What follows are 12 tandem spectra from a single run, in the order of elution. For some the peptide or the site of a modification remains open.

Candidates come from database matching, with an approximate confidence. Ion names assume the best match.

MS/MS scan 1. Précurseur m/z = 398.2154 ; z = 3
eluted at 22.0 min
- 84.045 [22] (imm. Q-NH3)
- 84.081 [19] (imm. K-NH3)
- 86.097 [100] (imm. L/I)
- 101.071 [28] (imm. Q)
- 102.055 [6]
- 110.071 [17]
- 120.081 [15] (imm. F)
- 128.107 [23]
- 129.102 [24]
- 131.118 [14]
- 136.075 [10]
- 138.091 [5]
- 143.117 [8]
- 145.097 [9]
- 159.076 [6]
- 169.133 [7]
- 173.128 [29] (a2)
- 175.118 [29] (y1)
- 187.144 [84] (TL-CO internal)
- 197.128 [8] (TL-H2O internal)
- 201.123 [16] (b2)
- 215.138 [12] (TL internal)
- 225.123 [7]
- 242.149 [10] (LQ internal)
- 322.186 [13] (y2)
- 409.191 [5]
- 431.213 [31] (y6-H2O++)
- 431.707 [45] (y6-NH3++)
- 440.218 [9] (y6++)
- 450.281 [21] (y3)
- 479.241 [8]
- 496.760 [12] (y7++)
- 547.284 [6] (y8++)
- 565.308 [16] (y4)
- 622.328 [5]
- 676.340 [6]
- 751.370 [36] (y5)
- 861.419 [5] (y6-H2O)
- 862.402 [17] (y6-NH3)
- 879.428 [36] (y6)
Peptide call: VTLQE[Carbamidomethyl]DKFR
Chance of being right: 0.50
Could also be: VTLQED[Carbamidomethyl]KFR 0.25; other 0.25
Same sequence; the site is what is uncertain.

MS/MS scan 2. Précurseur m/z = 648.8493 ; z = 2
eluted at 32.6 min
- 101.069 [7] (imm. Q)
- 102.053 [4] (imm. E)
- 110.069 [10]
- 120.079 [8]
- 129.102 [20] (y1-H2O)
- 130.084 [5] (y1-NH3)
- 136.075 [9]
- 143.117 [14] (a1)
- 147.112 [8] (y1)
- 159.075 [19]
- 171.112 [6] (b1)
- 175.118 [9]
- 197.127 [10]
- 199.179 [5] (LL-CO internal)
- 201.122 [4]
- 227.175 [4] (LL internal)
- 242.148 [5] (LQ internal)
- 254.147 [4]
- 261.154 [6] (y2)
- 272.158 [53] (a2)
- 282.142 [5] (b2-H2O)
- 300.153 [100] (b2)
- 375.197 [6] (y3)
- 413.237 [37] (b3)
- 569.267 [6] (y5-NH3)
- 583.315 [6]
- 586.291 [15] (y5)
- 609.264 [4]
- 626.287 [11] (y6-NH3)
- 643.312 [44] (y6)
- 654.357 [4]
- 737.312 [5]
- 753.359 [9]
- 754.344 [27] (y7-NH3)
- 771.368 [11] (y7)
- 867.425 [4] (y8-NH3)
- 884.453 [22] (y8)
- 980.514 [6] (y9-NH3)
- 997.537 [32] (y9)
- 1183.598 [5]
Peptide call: [Carbamidomethyl]-IELLQGPNNNK
Chance of being right: 0.50
Could also be: IE[Carbamidomethyl]LLQGPNNNK 0.40
Same sequence; the site is what is uncertain.

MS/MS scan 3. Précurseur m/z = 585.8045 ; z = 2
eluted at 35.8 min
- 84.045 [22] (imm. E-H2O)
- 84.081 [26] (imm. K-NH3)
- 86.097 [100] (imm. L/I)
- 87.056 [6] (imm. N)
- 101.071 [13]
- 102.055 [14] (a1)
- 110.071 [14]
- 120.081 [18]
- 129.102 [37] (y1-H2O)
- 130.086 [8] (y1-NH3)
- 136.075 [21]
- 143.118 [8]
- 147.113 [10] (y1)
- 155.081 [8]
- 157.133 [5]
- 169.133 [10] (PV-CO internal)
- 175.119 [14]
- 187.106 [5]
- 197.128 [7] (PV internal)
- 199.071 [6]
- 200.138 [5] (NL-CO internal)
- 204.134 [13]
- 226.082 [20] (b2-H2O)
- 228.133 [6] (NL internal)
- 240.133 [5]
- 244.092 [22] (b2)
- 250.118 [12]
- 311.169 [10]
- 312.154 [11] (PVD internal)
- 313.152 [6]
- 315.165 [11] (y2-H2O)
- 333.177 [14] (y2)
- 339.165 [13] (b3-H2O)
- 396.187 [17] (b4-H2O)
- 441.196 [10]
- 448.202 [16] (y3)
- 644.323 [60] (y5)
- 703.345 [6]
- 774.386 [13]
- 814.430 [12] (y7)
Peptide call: ENLGLPVDE[Carbamidomethyl]K
Chance of being right: 0.75
Could also be: other 0.25

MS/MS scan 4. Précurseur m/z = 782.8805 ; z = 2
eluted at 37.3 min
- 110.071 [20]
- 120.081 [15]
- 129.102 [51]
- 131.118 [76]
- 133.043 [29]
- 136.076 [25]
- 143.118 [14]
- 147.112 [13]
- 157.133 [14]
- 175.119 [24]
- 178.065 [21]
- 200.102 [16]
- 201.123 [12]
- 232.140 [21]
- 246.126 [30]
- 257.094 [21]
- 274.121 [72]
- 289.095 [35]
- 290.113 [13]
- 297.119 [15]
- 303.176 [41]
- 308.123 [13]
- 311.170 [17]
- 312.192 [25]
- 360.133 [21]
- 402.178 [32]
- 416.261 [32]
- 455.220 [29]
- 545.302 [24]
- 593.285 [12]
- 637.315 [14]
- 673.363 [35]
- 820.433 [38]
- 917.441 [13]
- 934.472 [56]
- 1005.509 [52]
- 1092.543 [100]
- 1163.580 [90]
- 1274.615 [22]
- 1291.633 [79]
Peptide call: none found

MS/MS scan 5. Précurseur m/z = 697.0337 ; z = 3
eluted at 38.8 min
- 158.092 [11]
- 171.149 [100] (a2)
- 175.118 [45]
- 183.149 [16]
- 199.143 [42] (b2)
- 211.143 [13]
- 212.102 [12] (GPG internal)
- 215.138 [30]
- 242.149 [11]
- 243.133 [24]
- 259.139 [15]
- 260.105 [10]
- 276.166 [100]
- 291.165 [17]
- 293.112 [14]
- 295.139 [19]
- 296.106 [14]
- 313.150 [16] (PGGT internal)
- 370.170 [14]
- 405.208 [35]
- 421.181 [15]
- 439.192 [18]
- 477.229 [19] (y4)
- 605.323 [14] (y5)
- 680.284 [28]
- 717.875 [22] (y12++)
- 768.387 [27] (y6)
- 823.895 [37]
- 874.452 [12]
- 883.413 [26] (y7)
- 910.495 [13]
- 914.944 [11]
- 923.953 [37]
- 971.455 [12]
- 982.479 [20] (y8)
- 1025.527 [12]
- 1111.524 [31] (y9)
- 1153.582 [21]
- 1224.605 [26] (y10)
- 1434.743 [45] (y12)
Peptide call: VVSGPGGTPIIEVDYKGE[Carbamidomethyl]SK
Chance of being right: 0.15
Could also be: VVSGPGGTPIIEVDYKGESK[Carbamidomethyl] 0.10; other 0.75
Same sequence; the site is what is uncertain.

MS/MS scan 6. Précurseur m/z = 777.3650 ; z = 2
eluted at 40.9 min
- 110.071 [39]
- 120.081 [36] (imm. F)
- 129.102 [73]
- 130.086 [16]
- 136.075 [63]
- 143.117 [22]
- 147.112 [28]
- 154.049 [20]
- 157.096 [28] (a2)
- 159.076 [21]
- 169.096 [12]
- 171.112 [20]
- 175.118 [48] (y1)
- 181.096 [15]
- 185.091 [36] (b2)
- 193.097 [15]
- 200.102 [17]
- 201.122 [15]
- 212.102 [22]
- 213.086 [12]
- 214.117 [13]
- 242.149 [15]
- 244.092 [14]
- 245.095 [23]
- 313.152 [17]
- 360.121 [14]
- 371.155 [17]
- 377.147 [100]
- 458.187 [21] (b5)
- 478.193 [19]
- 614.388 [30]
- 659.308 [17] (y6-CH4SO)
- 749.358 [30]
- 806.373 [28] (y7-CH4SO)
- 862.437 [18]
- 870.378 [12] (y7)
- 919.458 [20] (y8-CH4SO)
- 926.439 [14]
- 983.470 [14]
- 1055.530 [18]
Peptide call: SPSGEIIFGGE[Carbamidomethyl]TM[Oxidation]R
Chance of being right: 0.35
Could also be: other 0.65

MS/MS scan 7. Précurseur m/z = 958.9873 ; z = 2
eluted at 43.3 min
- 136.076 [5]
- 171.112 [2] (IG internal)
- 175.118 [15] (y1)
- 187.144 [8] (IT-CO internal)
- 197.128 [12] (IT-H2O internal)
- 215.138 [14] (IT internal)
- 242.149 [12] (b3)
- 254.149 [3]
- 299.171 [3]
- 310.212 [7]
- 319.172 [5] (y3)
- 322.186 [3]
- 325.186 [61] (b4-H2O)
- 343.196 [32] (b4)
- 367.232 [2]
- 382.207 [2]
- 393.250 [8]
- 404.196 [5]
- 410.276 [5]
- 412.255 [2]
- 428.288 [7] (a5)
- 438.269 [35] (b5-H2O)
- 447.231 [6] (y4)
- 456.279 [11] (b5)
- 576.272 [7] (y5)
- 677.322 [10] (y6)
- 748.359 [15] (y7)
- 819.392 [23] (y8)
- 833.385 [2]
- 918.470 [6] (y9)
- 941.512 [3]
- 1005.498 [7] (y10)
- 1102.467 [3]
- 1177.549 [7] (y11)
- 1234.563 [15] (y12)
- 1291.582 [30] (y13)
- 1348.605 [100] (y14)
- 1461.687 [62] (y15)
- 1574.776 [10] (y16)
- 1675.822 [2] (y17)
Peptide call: GAITIIGGGD[Carbamidomethyl]SVAATEQSGR
Chance of being right: 0.90
Mods: carbamidomethylation on D10 | Formula: C78H133N25O31 | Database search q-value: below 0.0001

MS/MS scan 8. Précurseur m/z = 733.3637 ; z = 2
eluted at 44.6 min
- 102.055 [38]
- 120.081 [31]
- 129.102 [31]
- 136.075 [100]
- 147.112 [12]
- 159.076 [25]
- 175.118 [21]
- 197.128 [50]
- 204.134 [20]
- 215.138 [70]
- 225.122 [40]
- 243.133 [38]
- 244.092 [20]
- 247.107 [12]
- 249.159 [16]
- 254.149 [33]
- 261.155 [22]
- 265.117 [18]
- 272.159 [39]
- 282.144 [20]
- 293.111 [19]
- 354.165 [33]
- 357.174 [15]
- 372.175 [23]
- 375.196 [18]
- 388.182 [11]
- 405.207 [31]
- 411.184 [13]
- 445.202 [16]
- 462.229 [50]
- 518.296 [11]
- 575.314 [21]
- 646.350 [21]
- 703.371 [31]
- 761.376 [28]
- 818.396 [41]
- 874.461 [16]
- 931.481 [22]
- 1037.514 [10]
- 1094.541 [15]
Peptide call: no reliable match

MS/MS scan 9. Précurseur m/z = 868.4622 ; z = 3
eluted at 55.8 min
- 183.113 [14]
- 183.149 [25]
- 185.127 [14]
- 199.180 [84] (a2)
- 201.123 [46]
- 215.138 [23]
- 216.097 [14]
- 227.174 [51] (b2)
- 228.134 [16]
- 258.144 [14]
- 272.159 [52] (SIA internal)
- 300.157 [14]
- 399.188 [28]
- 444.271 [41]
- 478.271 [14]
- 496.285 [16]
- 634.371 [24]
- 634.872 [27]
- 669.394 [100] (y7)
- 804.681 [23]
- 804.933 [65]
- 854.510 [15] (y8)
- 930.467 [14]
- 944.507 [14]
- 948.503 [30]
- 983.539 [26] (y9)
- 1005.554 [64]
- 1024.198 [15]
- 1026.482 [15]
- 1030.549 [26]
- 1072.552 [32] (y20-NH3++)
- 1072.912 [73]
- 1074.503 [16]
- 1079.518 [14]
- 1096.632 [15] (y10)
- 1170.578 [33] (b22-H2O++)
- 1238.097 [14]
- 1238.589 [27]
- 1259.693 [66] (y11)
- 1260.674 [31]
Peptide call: LLTDSIAANC[Carbamidomethyl]ATIYLEK[Carbamidomethyl]PGAPTVK
Chance of being right: 0.30
Could also be: LLTDSIAANC[Carbamidomethyl]ATIYLE[Carbamidomethyl]KPGAPTVK 0.05; other 0.65
Same sequence; the site is what is uncertain.

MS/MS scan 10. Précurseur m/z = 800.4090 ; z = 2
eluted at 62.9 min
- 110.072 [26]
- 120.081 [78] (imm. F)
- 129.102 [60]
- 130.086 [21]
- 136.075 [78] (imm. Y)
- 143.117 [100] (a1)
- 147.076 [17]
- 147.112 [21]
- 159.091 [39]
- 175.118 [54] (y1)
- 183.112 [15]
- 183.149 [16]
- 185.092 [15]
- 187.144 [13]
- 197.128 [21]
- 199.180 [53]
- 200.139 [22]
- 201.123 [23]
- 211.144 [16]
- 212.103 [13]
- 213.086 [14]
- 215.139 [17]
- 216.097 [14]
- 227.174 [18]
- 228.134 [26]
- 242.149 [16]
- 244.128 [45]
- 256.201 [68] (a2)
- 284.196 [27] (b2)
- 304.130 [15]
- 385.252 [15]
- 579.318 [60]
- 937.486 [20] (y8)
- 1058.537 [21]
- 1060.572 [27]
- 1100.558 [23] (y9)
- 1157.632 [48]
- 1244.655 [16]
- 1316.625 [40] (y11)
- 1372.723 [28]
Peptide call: [Carbamidomethyl]-LLTDYGFQGYPLR
Chance of being right: 0.30
Could also be: other 0.70

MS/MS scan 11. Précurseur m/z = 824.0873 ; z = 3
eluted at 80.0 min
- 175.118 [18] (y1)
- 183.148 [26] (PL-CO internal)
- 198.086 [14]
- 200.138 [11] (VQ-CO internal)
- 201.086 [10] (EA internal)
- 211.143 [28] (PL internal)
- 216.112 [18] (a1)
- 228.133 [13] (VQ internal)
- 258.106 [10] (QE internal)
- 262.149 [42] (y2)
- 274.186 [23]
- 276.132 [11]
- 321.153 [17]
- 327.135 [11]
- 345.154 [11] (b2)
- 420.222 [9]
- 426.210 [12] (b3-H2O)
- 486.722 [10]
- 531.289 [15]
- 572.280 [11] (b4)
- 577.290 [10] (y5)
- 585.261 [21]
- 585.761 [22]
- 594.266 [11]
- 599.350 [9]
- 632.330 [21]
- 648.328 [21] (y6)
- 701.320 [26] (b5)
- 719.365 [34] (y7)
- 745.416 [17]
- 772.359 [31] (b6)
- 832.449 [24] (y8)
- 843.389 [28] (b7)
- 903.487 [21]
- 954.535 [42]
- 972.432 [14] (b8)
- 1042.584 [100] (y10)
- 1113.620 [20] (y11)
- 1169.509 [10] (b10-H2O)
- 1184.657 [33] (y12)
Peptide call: [Carbamidomethyl]-WTVQEAAEQSVAAPLIAASLDSR
Chance of being right: 0.75
Could also be: other 0.25

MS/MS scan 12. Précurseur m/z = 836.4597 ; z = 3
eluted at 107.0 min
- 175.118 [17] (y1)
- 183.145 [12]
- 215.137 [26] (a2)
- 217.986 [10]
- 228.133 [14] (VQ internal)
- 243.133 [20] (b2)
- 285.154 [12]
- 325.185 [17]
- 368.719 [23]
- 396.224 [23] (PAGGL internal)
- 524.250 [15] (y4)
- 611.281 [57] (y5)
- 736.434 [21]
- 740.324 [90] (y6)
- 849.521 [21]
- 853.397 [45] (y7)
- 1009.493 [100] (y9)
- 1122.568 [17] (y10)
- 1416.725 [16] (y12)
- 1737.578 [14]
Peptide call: EIPAGGLVQLLFFIGVLESSVM[Dioxidation]R
Chance of being right: 0.35
Could also be: other 0.65

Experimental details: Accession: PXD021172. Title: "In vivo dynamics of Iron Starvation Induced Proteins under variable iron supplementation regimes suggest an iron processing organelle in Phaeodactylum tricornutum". Sample from Phaeodactylum tricornutum. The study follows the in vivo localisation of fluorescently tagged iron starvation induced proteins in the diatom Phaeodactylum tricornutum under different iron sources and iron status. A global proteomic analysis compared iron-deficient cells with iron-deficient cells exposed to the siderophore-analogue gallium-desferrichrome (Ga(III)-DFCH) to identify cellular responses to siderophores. Proteins were subjected to digestion with trypsin. Spectra from Q Exactive Plus.